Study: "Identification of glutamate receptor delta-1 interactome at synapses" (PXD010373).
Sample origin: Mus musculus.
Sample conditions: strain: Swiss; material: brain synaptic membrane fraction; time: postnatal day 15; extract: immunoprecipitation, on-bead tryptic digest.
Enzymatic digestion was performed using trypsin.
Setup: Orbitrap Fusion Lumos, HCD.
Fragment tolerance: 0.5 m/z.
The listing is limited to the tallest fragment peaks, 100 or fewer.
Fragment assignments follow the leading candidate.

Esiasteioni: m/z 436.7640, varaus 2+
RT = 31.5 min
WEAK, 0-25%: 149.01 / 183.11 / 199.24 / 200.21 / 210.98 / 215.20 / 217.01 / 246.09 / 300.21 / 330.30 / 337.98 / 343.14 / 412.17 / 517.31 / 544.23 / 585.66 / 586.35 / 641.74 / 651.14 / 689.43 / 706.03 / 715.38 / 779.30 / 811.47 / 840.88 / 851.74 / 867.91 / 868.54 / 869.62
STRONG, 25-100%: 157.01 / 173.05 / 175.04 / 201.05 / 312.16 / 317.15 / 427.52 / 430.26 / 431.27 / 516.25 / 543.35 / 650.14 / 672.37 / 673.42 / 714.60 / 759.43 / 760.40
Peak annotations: 759.43 is y7; 672.37 is y6; 173.05 is a2; 430.26 is y4; 543.35 is y5; 201.05 is b2; 312.16 is b3-H2O; 317.15 is y3; 673.42 is y6 isotope; 760.40 is y7 isotope; 175.04 is y1; 431.27 is y4 isotope; 157.01 is y1-H2O; 544.23 is y5 isotope; 183.11 is b2-H2O; 246.09 is y2; 300.21 is y3-NH3
Suggested sequence: LSEIIAAR
Chance of being right: 0.99
Runners-up: none found
Elemental formula: C38H69N11O12
Mass error: +0.8 ppm
Species: Mus musculus
Measured neutral mass: 871.513 Da